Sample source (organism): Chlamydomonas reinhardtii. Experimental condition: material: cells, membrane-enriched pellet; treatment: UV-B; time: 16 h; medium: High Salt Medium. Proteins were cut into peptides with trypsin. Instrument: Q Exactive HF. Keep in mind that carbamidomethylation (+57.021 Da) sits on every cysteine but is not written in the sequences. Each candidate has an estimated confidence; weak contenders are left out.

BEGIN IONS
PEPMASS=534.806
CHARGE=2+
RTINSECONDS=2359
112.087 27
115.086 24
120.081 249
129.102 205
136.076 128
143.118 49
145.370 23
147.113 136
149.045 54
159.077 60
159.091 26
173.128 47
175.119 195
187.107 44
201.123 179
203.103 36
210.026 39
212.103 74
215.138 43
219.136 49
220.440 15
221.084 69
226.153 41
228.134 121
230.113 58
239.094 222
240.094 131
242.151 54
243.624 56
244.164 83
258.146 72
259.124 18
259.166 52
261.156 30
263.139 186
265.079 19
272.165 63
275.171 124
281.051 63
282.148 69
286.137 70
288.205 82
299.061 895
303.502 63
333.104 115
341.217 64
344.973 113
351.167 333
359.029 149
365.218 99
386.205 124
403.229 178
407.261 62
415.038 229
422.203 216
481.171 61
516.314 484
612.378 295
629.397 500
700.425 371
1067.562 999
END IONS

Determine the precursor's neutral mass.
In daltons, 1067.597, from (m/z − 1.00728) × 2.

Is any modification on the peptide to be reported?
Yes. Modification list: cyclisation to pyroglutamate on the N-terminus.

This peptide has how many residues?
Length: 11 residues.

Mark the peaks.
{"y1 +K": 147.113, "y3 +AG": 275.171, "y4 +Q": 403.229, "y5 +I": 516.314, "y6 +L": 629.397, "b3 +[Gln->pyro-Glu]-QVA": 282.148, "y1-H2O": 129.102, "y2-NH3": 187.107, "y3-NH3": 258.146, "y4-NH3": 386.205, "b4-H2O": 351.167, "b5-H2O": 422.203, "internal ASA-H2O": 212.103, "internal ASA": 230.113}

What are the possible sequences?
[Gln->pyro-Glu]-QVASALIQAGK
Match confidence: high, 99%
Competing matches: -

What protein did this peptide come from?
Prolyl endopeptidase (CHLRE_17g697650v5, A0A2K3CNQ9), residues 51 to 61.

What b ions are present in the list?
b3.

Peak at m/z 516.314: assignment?
The peak at m/z 516.314 is assigned to y5, which represents the last 5 residues (IQAGK), charge 1+.